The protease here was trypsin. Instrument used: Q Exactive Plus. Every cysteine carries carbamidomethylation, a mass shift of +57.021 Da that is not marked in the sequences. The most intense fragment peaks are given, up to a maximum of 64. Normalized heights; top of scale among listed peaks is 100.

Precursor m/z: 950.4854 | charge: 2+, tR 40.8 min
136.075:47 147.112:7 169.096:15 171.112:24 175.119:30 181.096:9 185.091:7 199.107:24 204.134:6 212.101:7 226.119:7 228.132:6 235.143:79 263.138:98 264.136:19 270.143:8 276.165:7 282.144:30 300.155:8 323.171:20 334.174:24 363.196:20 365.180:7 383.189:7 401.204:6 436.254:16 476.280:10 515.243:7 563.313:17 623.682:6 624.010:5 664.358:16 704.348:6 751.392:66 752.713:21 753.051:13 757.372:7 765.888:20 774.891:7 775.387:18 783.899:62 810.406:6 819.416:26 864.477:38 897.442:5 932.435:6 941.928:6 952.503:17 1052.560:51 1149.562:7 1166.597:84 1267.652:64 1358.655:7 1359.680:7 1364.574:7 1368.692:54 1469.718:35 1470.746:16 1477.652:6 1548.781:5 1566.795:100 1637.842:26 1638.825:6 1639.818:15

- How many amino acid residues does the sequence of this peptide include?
  Residue count: 18.

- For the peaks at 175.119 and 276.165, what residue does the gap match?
  The spacing of 101.046 matches threonine (T), whose residue mass is 101.048.

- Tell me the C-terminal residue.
  It is arginine (R).

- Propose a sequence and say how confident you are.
  #1 VYAPTTTNTSLSTSLSTR (prob. 99%)

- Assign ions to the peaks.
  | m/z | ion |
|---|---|
| 175.119 | y1 |
| 276.165 | y2 |
| 363.196 | y3 |
| 476.280 | y4 |
| 563.313 | y5 |
| 664.358 | y6 |
| 751.392 | y7 |
| 864.477 | y8 |
| 1052.560 | y10 |
| 1166.597 | y11 |
| 1267.652 | y12 |
| 1368.692 | y13 |
| 1566.795 | y15 |
| 783.899 | y15^2+ |
| 1637.842 | y16 |
| 819.416 | y16^2+ |
| 263.138 | b2 |
| 334.174 | b3 |
| 1149.562 | b11 |
| 1548.781 | y15-H2O |
| 774.891 | y15-H2O^2+ |
| 775.387 | y15-NH3^2+ |
| 810.406 | y16-H2O^2+ |
| 932.435 | b9-NH3 |
| 235.143 | a2 |
| 169.096 | int AP |
| 171.112 | int PT-CO |
| 181.096 | int PT-H2O |
| 199.107 | int PT |
| 270.143 | int APT |
| 282.144 | int PTT-H2O |
| 300.155 | int PTT |
| 401.204 | int PTTT |
| 515.243 | int PTTTN |
| 136.075 | immonium Y |

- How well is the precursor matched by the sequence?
  The theoretical m/z is 950.4865, which gives an error of -1.2 ppm.